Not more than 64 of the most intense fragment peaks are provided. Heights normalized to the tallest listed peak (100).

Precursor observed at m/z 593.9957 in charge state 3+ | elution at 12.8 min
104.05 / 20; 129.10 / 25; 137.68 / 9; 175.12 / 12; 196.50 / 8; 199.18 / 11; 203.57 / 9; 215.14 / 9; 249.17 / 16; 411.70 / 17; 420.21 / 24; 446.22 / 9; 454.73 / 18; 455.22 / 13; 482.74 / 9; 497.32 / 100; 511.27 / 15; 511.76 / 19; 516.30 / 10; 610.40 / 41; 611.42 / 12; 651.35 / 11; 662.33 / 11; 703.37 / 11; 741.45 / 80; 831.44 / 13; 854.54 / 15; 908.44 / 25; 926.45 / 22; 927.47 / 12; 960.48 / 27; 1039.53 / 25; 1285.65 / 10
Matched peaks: 497.32 -> y4; 249.17 -> y4^2; 610.40 -> y5 +L; 741.45 -> y6 +M; 854.54 -> y7 +I; 420.21 -> b8^2; 926.45 -> b9 +S; 1039.53 -> b10 +I; 129.10 -> y1-18; 411.70 -> b8-17^2; 908.44 -> b9-18; 454.73 -> b9-18^2; 511.27 -> b10-18^2; 511.76 -> b10-17^2; 104.05 -> imm(M)
Candidate peptides:
* GRNPQTNASIMLPPRK (high, 90%)
Monoisotopic mass: 1778.9574 Da
Precursor error: +4.4 ppm
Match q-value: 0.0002
Stretches of unproven order: G1-A8, P13-K16

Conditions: The sample: material: cells; genotype: wild type; treatment: electron donor: ethanol; dose: 20 mM; medium: sulfate basal medium with cobalt and vitamin B12; time: mid-exponential phase. Digested with trypsin. The fragmentation method was HCD, and the measurements were made on Orbitrap Exploris 480.